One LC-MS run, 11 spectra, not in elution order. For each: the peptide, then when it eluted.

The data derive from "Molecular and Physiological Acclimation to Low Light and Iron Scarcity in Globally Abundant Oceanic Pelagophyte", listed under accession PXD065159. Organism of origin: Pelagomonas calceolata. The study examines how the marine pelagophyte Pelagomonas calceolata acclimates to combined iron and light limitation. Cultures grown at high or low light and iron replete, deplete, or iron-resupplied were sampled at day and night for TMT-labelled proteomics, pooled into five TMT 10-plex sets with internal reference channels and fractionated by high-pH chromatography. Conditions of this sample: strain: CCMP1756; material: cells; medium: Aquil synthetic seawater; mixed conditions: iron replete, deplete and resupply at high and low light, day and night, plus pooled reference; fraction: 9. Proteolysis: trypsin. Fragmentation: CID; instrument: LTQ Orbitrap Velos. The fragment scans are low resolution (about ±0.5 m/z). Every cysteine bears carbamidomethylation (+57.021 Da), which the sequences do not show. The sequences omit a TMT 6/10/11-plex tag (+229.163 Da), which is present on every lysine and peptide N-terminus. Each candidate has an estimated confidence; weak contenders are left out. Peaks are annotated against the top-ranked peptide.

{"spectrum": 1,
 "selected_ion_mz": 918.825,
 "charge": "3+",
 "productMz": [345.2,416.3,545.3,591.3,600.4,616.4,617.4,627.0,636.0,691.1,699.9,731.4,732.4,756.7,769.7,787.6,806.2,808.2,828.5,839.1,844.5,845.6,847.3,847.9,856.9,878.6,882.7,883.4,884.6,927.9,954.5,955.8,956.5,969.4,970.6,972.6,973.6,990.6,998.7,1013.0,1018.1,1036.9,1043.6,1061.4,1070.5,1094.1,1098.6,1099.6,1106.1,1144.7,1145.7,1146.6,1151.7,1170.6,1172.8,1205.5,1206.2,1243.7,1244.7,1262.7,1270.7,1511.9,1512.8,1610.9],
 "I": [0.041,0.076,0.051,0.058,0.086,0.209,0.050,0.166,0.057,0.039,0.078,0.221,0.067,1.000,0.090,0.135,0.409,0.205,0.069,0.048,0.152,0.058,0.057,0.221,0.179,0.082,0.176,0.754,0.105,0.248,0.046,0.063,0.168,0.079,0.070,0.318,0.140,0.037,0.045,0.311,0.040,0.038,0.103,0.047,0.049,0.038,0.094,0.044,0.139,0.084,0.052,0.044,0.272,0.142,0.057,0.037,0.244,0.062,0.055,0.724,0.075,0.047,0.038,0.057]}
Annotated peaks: y3 at 345.2, y4 at 416.3, y5 at 545.3, b10++ at 600.4, y6 at 616.4, y6 13C at 617.4, y7 at 731.4, y7 13C at 732.4, b13++ at 756.7, y16-H2O++ at 769.7, b14++ at 806.2, b6 at 828.5, y8 at 844.5, y8 13C at 845.6, b15-H2O++ or b15-NH3++ at 847.9, b15++ at 856.9, y10-H2O at 954.5, b18++ at 956.5, b8 at 970.6, y10 at 972.6, y10 13C at 973.6, y21-H2O++ at 990.6, b19++ at 1013.0, y11 at 1043.6, b9 at 1098.6, b9 13C at 1099.6, y12 at 1144.7, y12 13C at 1145.7, y13 at 1243.7, y13 13C at 1244.7, b11 at 1270.7, b13 at 1511.9, b13 13C at 1512.8, b14 at 1610.9
Shortlist:
* QAVDNAAAQTAQIVTAAGLDAEALGR 99%
RT (min): 72.3

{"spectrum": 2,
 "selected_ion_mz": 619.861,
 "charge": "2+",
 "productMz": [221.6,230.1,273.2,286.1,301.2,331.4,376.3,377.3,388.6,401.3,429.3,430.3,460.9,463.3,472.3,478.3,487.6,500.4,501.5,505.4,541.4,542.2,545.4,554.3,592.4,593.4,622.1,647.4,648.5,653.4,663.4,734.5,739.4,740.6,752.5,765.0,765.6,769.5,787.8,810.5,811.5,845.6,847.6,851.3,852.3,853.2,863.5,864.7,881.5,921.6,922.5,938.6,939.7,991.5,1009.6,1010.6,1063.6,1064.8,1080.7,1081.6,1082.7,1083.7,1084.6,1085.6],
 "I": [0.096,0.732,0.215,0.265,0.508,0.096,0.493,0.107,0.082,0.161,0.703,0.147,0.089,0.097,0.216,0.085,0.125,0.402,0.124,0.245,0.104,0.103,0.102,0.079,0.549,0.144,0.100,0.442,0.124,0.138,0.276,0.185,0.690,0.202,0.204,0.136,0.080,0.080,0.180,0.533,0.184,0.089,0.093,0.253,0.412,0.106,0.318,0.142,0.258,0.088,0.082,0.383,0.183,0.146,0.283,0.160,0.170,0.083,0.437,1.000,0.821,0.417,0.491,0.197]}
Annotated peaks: a1 at 273.2, b1 at 301.2, y1 at 376.3, y1 13C at 377.3, a2 at 401.3, b2 at 429.3, b2 13C at 430.3, a3 at 472.3, b3 at 500.4, b3 13C at 501.5, y2 at 505.4, y3 at 592.4, y3 13C at 593.4, b4 at 647.4, b4 13C at 648.5, b5 at 734.5, y4 at 739.4, y4 13C at 740.6, y5 at 810.5, y5 13C at 811.5, b6 at 863.5, b6 13C at 864.7, y6 at 938.6, y6 13C at 939.7
Shortlist:
* AQAFSEK 99%
RT (min): 37.3

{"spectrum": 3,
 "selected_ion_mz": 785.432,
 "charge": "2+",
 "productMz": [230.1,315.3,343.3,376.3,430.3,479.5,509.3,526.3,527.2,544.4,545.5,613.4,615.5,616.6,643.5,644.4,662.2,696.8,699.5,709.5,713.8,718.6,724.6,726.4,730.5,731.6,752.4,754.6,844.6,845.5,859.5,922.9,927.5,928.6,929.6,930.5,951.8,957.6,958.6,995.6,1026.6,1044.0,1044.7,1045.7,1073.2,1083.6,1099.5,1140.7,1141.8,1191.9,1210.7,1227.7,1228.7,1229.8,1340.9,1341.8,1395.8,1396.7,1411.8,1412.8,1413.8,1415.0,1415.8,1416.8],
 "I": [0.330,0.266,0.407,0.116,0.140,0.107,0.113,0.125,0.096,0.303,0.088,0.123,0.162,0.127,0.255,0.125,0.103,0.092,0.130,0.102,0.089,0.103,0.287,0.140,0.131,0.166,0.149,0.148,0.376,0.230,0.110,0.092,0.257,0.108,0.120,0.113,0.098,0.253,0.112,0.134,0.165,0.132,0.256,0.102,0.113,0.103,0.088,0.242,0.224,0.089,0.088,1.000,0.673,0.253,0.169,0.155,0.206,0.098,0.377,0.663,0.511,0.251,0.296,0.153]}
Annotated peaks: a1 at 315.3, b1 at 343.3, b2 at 430.3, y4 or b4-H2O at 526.3, b4 at 544.4, b4 13C at 545.5, y5 at 613.4, a5 at 615.5, b5 at 643.5, b5 13C at 644.4, y6-NH3 at 709.5, y6 at 726.4, b6 at 730.5, b7 at 844.6, b7 13C at 845.5, y8 at 927.5, y8 13C at 928.6, a8 at 929.6, b8 at 957.6, b8 13C at 958.6, y9 at 1026.6, b9 at 1044.7, b9 13C at 1045.7, y10 at 1083.6, y11 at 1140.7, b10 at 1191.9, y12-NH3 at 1210.7, y12 at 1227.7, y12 13C at 1228.7, b12 at 1395.8, b12 13C at 1396.7
Shortlist:
* ISGGVSNLSFGFR 99%
RT (min): 59.5

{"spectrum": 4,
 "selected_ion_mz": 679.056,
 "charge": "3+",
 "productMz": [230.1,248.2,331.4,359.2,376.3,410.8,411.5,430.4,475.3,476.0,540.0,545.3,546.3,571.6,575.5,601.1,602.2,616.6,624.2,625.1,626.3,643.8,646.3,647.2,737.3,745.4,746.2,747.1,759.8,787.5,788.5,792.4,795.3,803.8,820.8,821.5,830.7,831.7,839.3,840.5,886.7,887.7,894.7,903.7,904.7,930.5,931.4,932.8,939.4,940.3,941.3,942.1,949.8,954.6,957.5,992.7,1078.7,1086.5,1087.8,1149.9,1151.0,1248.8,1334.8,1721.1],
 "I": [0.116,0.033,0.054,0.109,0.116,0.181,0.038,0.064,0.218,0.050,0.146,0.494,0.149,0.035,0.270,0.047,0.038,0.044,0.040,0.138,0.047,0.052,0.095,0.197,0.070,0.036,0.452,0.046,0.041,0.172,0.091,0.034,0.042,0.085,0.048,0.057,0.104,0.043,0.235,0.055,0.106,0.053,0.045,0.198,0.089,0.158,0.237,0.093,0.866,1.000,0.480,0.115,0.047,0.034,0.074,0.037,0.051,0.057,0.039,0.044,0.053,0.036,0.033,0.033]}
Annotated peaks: b1 at 359.2, y1 at 376.3, y3++ at 410.8, y4++ at 475.3, y5++ at 540.0, b3 at 545.3, b3 13C at 546.3, y6++ at 575.5, y7++ at 625.1, a4 at 646.3, y9++ at 746.2, b5 at 787.5, b5 13C at 788.5, y10++ at 803.8, b11-H2O++ at 821.5, b11++ at 830.7, y11++ at 839.3, b7 at 957.5, y5 at 1078.7, b8 at 1086.5, y7 at 1248.8
Shortlist:
* EADEIVAEESKK 99%
RT (min): 43.0

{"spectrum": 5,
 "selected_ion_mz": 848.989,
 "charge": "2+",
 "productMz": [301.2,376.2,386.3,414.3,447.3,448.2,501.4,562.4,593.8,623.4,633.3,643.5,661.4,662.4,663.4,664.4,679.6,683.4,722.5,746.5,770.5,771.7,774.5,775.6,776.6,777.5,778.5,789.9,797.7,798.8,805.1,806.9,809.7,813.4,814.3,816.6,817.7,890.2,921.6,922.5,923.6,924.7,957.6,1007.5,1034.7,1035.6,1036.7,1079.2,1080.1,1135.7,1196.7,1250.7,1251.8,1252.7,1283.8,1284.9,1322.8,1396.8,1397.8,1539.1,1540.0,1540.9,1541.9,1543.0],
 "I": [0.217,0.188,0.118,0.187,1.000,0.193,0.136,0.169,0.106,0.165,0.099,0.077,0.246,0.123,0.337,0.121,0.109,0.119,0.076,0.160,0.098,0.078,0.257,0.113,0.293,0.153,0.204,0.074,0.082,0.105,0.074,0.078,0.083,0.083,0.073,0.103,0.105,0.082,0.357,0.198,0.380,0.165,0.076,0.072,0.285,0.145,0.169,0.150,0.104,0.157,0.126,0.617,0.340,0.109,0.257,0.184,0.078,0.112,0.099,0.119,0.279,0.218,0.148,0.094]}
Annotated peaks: b1 at 301.2, y1 at 376.2, a2 at 386.3, b2 at 414.3, y2 at 447.3, y2 13C at 448.2, b3 at 501.4, y3 at 562.4, b4-H2O at 643.5, b4 at 661.4, b4 13C at 662.4, y4 at 663.4, y4 13C at 664.4, b5 at 774.5, b5 13C at 775.6, y5 at 776.6, y5 13C at 777.5, b6 at 921.6, b6 13C at 922.5, y6 at 923.6, y6 13C at 924.7, b7 at 1034.7, b7 13C at 1035.6, y7 at 1036.7, b8 at 1135.7, y8 at 1196.7, b9 at 1250.7, b9 13C at 1251.8, y9 at 1283.8, y9 13C at 1284.9, y10 at 1396.8, y10 13C at 1397.8
Shortlist:
* AISCLFLTDAK 99%
RT (min): 62.5

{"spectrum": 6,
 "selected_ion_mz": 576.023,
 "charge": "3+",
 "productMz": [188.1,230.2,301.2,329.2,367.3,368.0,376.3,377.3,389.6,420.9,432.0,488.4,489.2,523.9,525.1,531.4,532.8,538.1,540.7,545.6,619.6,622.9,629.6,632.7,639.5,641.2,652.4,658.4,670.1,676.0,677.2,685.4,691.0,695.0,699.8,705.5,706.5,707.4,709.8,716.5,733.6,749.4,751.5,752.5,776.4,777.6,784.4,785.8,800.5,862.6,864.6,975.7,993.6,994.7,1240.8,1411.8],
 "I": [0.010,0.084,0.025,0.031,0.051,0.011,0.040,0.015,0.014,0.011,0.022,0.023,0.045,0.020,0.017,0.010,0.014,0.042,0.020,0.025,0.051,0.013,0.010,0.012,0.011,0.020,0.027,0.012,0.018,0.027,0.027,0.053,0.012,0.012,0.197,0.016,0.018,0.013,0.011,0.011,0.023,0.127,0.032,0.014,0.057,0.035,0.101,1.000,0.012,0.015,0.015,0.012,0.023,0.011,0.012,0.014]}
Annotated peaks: a1 at 301.2, b1 at 329.2, y3++ at 432.0, b2 at 489.2, y5++ at 538.1, y6++ at 619.6, b3 at 652.4, b7++ at 676.0, y7++ at 699.8, y2 at 733.6, b4 at 751.5, b4 13C at 752.5, y4 at 975.7, b6 at 993.6, b6 13C at 994.7
Shortlist:
* VCYVLEKK 99%
RT (min): 48.1

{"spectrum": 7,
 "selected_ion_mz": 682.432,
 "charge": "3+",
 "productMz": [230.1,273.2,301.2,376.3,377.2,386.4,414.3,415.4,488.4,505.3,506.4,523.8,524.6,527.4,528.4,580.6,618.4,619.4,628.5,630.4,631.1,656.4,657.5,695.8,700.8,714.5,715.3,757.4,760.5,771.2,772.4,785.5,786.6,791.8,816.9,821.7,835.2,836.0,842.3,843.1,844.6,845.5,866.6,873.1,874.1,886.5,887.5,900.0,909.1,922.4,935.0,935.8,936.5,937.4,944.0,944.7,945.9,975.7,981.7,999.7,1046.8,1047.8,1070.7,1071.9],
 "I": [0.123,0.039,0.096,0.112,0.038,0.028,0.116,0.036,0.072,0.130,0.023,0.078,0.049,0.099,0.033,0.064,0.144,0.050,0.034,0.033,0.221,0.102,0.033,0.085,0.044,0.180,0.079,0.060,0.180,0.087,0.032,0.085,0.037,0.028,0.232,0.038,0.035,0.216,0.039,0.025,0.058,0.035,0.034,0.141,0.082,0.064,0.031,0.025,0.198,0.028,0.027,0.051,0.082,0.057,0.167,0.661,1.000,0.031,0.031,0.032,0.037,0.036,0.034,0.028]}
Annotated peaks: a1 at 273.2, b1 at 301.2, y1 at 376.3, y1 13C at 377.2, a2 at 386.4, b2 at 414.3, b2 13C at 415.4, y2 at 505.3, y2 13C at 506.4, y5++ at 523.8, b3 at 527.4, b3 13C at 528.4, y6++ at 580.6, y3 at 618.4, y3 13C at 619.4, y7++ at 631.1, b4 at 656.4, b4 13C at 657.5, y8++ at 695.8, b9++ at 714.5, b10++ at 771.2, b5 at 785.5, b5 13C at 786.6, y10++ at 816.9, b11++ at 836.0, y11++ at 873.1, b6 at 886.5, b6 13C at 887.5, y4 at 975.7, b7 at 999.7, y5 at 1046.8, b8 at 1070.7
Shortlist:
* ALLEETLAKLEK 99%
RT (min): 70.5

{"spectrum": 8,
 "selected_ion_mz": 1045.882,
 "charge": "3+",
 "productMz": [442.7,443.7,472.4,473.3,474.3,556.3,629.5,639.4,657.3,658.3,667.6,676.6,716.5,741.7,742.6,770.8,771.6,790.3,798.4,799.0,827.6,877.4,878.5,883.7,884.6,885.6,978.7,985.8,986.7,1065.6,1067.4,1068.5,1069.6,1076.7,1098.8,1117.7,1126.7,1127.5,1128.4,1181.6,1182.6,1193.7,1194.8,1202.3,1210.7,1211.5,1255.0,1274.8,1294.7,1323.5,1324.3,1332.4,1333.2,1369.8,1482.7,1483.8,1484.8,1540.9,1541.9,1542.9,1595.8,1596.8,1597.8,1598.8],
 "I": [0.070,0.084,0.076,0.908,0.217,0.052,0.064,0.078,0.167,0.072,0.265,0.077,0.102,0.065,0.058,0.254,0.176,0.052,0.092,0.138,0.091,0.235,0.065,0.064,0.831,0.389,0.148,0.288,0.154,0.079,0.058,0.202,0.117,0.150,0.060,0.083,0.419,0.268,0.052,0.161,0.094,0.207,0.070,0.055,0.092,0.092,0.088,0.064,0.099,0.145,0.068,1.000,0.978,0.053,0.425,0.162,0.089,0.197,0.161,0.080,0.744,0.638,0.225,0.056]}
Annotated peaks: y7++ at 442.7, y2 at 473.3, y2 13C at 474.3, y4 at 629.5, y5 at 716.5, y13++ at 770.8, b14++ at 798.4, y14++ at 827.6, b6 at 877.4, b6 13C at 878.5, y7 at 884.6, y7 13C at 885.6, b7 at 978.7, b8 at 1065.6, y9 at 1098.8, b20-H2O++ at 1117.7, b20++ at 1126.7, b10 at 1193.7, b10 13C at 1194.8, b22++ or y10-NH3 at 1210.7, b11 at 1294.7, b25++ at 1332.4, b13 at 1482.7, b13 13C at 1483.8, y13 at 1540.9, y13 13C at 1541.9, b14 at 1595.8, b14 13C at 1596.8
Shortlist:
* NAYDALTSGATGMIPESELTPASGVPK 99%
RT (min): 62.8

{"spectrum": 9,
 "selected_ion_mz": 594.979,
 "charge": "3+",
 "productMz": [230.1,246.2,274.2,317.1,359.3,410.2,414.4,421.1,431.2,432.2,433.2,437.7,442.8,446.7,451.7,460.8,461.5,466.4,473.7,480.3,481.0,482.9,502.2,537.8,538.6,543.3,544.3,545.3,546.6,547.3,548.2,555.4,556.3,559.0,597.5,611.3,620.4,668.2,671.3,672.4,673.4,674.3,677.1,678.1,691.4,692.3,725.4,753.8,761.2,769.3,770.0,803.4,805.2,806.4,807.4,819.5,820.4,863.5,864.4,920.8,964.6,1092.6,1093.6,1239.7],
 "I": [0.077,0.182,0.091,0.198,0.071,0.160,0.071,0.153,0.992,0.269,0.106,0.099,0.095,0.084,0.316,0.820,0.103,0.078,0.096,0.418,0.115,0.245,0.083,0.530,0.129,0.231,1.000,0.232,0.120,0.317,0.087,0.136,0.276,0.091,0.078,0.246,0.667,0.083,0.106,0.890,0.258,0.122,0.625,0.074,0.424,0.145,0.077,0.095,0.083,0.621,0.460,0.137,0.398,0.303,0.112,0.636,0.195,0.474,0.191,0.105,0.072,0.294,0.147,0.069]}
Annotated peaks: y2 at 246.2, y3 at 317.1, b1 at 359.3, y4 at 431.2, b7-H2O++ at 480.3, y9++ at 482.9, b8-H2O++ at 537.8, b3 at 543.3, y5 at 544.3, y5 13C at 545.3, b8++ at 546.6, y10++ at 556.3, b9-H2O++ at 611.3, b9++ at 620.4, b4 at 672.4, b10++ at 677.1, y6 at 691.4, y6 13C at 692.3, b12++ at 769.3, b13++ at 805.2, b5 at 819.5, b5 13C at 820.4, y8 at 863.5, y8 13C at 864.4, y9 at 964.6, b8 at 1092.6, b8 13C at 1093.6, b9 at 1239.7
Shortlist:
* EIAEFTGDFLNAAR 99%
RT (min): 68.0

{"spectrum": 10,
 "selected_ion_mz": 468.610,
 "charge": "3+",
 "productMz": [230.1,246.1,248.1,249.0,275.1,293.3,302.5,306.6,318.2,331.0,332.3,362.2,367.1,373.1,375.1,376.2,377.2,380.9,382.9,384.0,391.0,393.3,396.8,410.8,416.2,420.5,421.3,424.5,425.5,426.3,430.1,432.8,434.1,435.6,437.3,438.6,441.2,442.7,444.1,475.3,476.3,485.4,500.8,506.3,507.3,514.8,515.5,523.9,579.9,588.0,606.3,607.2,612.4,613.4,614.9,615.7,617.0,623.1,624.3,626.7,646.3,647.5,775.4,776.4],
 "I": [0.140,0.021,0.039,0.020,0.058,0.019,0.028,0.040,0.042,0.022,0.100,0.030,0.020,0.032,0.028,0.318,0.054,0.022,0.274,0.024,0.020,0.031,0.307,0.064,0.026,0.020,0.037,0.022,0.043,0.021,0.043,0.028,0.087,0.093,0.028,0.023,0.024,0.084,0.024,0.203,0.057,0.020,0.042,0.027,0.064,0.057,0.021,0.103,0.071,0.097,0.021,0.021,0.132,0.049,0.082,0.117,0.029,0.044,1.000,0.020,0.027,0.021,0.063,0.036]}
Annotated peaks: b3++ at 332.3, y1 at 376.2, y1 13C at 377.2, b1 at 393.3, b4++ at 396.8, y2 at 475.3, y2 13C at 476.3, y3 at 612.4, y3 13C at 613.4
Shortlist:
* YRNEHVK 99%
RT (min): 22.7

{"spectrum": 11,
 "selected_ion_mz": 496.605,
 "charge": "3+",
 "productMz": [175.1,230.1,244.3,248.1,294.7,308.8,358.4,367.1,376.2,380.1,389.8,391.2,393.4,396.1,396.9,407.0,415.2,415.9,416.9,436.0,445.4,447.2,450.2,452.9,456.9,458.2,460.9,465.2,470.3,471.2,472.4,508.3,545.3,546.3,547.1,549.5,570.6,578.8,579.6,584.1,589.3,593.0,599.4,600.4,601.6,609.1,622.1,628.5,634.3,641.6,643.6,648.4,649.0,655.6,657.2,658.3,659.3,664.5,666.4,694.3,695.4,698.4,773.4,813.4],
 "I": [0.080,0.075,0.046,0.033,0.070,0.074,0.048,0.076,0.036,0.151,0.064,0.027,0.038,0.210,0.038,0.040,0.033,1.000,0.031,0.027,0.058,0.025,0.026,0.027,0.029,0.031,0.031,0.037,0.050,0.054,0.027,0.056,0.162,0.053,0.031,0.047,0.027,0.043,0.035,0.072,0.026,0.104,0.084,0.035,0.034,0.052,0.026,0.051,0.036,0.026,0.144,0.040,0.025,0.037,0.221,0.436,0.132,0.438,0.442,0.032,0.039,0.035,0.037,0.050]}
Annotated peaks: y1 at 175.1, y3 at 391.2, b5++ at 415.9, y5 at 545.3, y5 13C at 546.3, b9++ at 593.0, b3-NH3 at 599.4, b3-NH3 13C at 600.4, b10++ at 657.2, y6 at 658.3, y6 13C at 659.3, y7 at 773.4
Shortlist:
* TREVDLGPSER 99%
RT (min): 30.9